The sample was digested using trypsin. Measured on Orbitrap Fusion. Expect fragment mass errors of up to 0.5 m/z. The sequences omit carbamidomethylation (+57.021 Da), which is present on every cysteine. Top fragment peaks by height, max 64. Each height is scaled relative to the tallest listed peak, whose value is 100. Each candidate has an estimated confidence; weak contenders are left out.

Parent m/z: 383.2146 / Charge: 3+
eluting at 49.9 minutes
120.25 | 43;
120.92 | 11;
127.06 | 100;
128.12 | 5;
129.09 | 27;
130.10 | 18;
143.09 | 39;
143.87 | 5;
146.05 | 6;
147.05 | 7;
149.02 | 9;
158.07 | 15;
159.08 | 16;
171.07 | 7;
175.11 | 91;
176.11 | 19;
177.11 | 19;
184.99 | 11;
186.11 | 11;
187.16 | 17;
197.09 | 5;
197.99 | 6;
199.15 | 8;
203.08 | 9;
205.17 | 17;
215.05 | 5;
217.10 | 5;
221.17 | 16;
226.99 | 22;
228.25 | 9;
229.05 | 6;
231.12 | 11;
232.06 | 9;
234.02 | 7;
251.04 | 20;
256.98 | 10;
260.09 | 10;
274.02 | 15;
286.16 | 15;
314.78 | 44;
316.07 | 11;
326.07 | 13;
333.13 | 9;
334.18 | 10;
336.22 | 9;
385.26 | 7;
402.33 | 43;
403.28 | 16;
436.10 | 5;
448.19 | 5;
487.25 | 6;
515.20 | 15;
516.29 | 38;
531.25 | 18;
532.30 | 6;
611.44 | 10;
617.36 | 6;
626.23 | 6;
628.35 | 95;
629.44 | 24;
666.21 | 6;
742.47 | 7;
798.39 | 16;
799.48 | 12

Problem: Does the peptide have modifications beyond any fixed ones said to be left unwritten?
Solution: None.

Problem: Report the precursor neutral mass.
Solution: First m/z − 1.00728, then × 3: 1146.622 Da.

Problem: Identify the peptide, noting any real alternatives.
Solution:
1) AMFGLPEVKR, probability 0.99

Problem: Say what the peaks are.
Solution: 628.35 y5 | 175.11 y1 | 314.78 y5^2+ | 120.25 immonium F | 402.33 y3 | 629.44 y5 isotope | 531.25 y4 | 798.39 y7 | 403.28 y3 isotope | 158.07 y1-NH3 | 286.16 y2-NH3 | 184.99 b2-H2O | 316.07 y8^3+ | 203.08 b2 | 385.26 y3-NH3 | 617.36 b6 | 487.25 b9^2+ | 532.30 y4 isotope

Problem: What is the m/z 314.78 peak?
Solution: The peak at m/z 314.78 is y5^2+: the last 5 residues (PEVKR), charge 2+.

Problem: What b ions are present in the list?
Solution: b2, b6 and b9.

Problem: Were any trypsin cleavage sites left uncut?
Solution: Cleavage did not occur after K9; the total is 1.

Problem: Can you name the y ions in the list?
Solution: y1, y3, y4, y5, y7 and y8.